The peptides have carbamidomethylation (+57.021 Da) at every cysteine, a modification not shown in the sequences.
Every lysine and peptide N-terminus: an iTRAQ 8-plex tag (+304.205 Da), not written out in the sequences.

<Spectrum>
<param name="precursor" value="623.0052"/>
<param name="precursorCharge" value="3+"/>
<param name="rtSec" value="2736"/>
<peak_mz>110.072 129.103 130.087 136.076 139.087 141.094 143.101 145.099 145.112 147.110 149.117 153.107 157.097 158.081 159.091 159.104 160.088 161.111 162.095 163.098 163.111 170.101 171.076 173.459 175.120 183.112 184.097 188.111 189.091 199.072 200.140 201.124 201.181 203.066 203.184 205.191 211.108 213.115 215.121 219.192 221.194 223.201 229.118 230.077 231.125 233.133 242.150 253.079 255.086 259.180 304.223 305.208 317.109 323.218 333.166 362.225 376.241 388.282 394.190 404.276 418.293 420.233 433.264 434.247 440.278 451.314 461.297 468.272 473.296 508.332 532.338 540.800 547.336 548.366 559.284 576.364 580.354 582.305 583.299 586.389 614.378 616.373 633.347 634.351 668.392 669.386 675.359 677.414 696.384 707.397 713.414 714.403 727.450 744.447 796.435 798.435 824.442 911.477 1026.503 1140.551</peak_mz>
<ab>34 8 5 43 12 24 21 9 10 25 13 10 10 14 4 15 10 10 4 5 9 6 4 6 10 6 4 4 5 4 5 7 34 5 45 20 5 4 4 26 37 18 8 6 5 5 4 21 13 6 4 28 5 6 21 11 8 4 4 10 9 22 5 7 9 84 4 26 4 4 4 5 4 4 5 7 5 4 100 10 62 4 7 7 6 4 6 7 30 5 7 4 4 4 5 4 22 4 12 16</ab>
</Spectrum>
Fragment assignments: 136.076 imm Y, 317.109 internal SDN, 440.278 a1, 451.314 y1, 468.272 b1, 583.299 b2, 614.378 y2, 634.351 y8-17^2, 668.392 a3, 696.384 b3, 824.442 b4, 911.477 b5, 1026.503 b6, 1140.551 b7
Putative peptide: YDLQSDNLYK (confidence 50%); YDLQSDNIYK (confidence 50%)
The sequence fits with Ile and with Leu.
Neutral mass: 1865.994 Da

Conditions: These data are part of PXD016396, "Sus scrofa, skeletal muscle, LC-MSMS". The sample under study is from Sus scrofa domesticus. The sample: run type: fraction series; strain: Duroc x Landrace x Large White crossbred; material: longissimus dorsi skeletal muscle; multiplexed diets: control (1.31% lysine), lysine deficiency (0.83% lysine), lysine rescue, pooled reference; fraction: 10. Proteins were digested with trypsin. Data were collected with HCD fragmentation on Orbitrap Fusion.